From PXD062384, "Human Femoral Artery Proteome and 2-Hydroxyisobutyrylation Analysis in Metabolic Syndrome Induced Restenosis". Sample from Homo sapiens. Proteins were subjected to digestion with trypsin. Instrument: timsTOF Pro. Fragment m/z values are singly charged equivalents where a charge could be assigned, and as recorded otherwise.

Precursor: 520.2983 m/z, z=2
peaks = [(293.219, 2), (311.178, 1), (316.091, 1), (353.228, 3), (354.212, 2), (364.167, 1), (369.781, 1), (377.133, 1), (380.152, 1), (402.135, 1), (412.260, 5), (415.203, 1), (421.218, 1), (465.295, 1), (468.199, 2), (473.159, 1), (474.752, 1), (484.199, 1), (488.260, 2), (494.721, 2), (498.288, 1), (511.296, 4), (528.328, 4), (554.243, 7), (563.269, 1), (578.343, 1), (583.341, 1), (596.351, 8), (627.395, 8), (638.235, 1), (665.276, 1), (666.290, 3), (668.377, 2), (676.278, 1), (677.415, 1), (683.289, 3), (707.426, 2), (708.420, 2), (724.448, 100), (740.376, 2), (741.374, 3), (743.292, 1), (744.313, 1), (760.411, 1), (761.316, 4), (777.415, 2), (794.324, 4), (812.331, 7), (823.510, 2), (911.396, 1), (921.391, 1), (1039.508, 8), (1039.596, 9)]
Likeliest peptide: TDVPVRPQK (prob. 0.99)
Mods: none; Elemental formula: C45H78N14O14; Calculated mass: 1038.5822 Da; Intensity explained: 61%; Backbone bonds with an ion: 5 of 8; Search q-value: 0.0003; Source protein: Inter-alpha-trypsin inhibitor heavy chain H5 (ITIH5, Q86UX2); Precursor neutral mass: 1038.582 Da; Order taken from the database: T1-D2, P7-K9
Fragment annotation: {"353.228": "int PVR", "354.212": "y6-NH3²⁺", "412.260": "y7²⁺", "511.296": "parent-H2O²⁺", "528.328": "y4", "578.343": "int PVRPQ", "627.395": "y5", "668.377": "b6", "707.426": "y6-NH3", "724.448": "y6", "823.510": "y7", "1039.596": "parent"}